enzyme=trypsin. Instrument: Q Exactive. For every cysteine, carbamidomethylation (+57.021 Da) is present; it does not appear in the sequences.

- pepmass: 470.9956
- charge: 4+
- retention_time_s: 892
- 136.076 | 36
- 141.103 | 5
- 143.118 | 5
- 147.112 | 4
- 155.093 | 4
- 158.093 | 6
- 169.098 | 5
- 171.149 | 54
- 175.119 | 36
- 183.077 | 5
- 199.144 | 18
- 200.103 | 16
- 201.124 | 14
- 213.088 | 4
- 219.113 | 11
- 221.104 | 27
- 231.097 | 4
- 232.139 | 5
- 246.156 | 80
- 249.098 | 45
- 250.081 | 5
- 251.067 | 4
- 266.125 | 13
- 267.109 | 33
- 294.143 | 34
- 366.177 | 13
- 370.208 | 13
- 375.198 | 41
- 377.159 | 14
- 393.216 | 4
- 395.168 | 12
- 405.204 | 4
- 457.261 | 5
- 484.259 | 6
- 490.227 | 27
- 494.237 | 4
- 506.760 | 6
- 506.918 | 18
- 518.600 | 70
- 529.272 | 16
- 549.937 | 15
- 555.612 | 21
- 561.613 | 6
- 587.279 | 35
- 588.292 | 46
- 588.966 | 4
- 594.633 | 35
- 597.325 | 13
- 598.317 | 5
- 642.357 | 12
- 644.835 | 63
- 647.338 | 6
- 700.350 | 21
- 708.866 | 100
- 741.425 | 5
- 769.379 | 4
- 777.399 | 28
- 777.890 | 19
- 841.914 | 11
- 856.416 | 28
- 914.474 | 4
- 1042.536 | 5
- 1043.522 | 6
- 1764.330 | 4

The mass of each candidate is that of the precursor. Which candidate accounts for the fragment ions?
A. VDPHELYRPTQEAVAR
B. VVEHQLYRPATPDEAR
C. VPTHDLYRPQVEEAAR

B, peptide VVEHQLYRPATPDEAR. Matched b and y ions stand at 3 for A, 18 for B and 3 for C.

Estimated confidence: 99%
Marked peaks:
y1 175.12
y2 246.16
y3 375.20
y4 490.23
y5 587.28
y5++ 294.14
y8 856.42
y9++ 506.76
y10++ 588.29
y11++ 644.84
y12++ 708.87
y13++ 777.40
y13+++ 518.60
y14++ 841.91
y14+++ 561.61
y15+++ 594.63
b2 199.14
b10++ 597.33
y1-NH3 158.09
y12-NH3++ 700.35
a2 171.15
int. PA-CO 141.10
int. PA 169.10
int. PD 213.09
int. EH-H2O 249.10
int. HQ 266.13
int. EH 267.11
int. VEH 366.18
int. EHQ-H2O 377.16
int. EHQ 395.17
int. VEHQ 494.24
immonium Y 136.08